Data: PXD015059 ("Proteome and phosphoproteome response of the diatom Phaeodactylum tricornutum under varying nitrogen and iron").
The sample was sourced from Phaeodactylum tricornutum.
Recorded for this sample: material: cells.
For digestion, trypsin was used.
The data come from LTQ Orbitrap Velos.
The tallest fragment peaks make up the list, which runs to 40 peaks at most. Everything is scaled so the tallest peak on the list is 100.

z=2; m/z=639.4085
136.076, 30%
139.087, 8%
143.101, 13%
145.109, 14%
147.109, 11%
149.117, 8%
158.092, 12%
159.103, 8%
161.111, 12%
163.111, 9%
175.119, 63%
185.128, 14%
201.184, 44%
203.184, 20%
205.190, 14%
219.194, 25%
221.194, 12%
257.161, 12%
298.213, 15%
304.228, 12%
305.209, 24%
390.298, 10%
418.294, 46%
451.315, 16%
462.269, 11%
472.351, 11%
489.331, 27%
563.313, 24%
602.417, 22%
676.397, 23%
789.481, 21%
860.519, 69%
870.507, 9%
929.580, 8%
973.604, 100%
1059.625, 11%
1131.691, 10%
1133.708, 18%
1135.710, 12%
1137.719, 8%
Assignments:
m/z 158.09: y1-NH3
m/z 175.12: y1
m/z 185.13: internal AL
m/z 257.16: y2-NH3
m/z 298.21: internal ALL
m/z 390.30: a1
m/z 418.29: b1
m/z 462.27: y4
m/z 489.33: b2
m/z 563.31: y5
m/z 602.42: b3
m/z 676.40: y6
m/z 789.48: y7
m/z 860.52: y8
What it could be: {"[iTRAQ8plex]-IALLTSTVR": "99%"}
Mods: an iTRAQ 8-plex tag on the N-terminus
Chemical formula: C50[13C]7H104N15[15N]O16
Theoretical neutral mass: 1276.8021 Da
Backbone bonds with an ion: 6 of 8
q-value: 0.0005
From protein: Beta-adaptin appendage C-terminal subdomain domain-containing protein (AP4beta, B7G374)
Position in protein: 511-519
Residues whose order the peaks leave open: S6-V8